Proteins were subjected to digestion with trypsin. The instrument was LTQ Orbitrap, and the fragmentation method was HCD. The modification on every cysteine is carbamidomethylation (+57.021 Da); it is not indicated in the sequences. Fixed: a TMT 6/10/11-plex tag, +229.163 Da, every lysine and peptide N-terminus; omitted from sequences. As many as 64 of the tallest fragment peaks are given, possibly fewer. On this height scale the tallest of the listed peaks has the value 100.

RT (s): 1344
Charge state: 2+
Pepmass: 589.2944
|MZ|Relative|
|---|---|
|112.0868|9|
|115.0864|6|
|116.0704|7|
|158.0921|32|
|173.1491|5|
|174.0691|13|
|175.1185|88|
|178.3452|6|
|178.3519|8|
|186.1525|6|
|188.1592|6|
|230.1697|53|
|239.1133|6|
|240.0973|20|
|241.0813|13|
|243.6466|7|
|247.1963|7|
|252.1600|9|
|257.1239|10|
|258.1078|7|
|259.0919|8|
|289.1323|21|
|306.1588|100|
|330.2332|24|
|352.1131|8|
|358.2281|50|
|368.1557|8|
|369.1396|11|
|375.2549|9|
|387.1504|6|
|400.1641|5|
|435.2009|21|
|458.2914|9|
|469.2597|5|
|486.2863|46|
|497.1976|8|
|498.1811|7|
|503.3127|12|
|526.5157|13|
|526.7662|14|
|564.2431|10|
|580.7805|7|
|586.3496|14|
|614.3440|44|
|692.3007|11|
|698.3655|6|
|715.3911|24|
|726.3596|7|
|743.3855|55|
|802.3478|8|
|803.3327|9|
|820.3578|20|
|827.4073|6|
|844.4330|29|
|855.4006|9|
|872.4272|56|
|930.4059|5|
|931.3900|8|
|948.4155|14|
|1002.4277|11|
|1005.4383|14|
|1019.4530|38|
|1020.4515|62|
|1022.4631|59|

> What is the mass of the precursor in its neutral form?
Neutral mass = 2 × (m/z − 1.00728) = 1176.574 Da.

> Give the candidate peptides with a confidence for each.
QQQEEMR
Conf.: firm, 99%

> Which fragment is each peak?
112.0868 Imm-R-NH3, 158.0921 y(1)-NH3, 175.1185 y(1), 230.1697 cleaved tag, 240.0973 int(QE-H2O), 241.0813 int(EE-H2O), 257.1239 int(QQ), 258.1078 int(QE), 259.0919 int(EE), 289.1323 y(2)-NH3, 306.1588 y(2), 330.2332 a(1), 358.2281 b(1), 369.1396 int(QEE-H2O), 387.1504 int(QEE), 435.2009 y(3), 458.2914 a(2), 469.2597 b(2)-NH3, 486.2863 b(2), 564.2431 y(4), 580.7805 parent-NH3^2+, 586.3496 a(3), 614.3440 b(3), 692.3007 y(5), 715.3911 a(4), 726.3596 b(4)-NH3, 743.3855 b(4), 802.3478 y(6)-H2O, 803.3327 y(6)-NH3, 820.3578 y(6), 844.4330 a(5), 855.4006 b(5)-NH3, 872.4272 b(5)

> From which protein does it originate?
Microtubule-actin cross-linking factor 1, isoforms 6/7 (MACF1, O94854, Homo sapiens), residues 1945 to 1951; the same sequence is also encoded elsewhere (other genes: 3).

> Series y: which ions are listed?
y1, y2, y3, y4, y5 and y6.